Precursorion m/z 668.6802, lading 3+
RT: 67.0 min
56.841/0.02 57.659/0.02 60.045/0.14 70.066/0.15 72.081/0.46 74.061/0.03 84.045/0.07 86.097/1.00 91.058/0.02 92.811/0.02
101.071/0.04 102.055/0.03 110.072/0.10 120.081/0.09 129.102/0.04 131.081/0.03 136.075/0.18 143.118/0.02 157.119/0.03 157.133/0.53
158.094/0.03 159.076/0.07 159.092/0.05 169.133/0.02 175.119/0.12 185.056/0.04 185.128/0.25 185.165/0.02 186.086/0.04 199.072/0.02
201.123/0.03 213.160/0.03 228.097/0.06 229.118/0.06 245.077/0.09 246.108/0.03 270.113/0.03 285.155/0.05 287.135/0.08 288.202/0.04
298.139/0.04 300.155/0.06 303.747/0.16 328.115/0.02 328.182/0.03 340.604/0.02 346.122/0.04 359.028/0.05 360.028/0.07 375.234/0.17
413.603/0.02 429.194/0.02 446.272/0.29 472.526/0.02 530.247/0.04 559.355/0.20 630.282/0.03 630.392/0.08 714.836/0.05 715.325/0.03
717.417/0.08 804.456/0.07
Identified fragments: {"86.097": "L/I immonium", "157.133": "a2", "72.081": "V immonium", "446.272": "y4", "185.128": "b2", "559.355": "y5", "375.234": "y3", "60.045": "S immonium", "175.119": "y1", "245.077": "int. DE", "717.417": "y7", "630.392": "y6", "287.135": "int. TGQ", "159.076": "int. TG", "84.045": "E-H2O immonium", "804.456": "y8", "229.118": "int. ID", "300.155": "b3", "228.097": "int. SAS-H2O", "285.155": "int. GQV", "346.122": "int. DET", "101.071": "Q immonium", "186.086": "int. GQ", "530.247": "b5", "288.202": "y2", "74.061": "T immonium", "158.094": "y1-NH3", "246.108": "int. SAS", "715.325": "b7", "131.081": "int. TG-CO", "213.160": "int. VL", "102.055": "E immonium", "201.123": "int. SL", "429.194": "b4", "185.165": "int. VL-CO", "328.115": "int. DET-H2O"}
Rank 1: AIDETGQVLDSASSALASLR
Chance of being right: 99%
Molecular formula: C83H142N24O33 | Calculated mass: 2003.0171 Da | Precursor mass error: +0.8 ppm | Bond coverage: 13 of 19 | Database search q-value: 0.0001 | Protein: Endonuclease MutS2 (mutS2, A0A3F3H1U5) | Residues: 141-160 | Protein's organism: Fructobacillus tropaeoli | Observed mass: 2003.019 Da | Order not fixed by the main ion series: A1-I2, G6-Q7, V8-A12

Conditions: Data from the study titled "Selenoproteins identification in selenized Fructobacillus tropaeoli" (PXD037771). The sample material stems from Fructobacillus tropaeoli. Conditions of this sample: strain: CRL 2034; material: cell-free extract; medium: MRSf; time: 24 h growth; extract: size-exclusion chromatography selenium peak fraction, trypsin digest. Cleavage enzyme: trypsin. Which instrument and fragmentation? Q Exactive HF and HCD.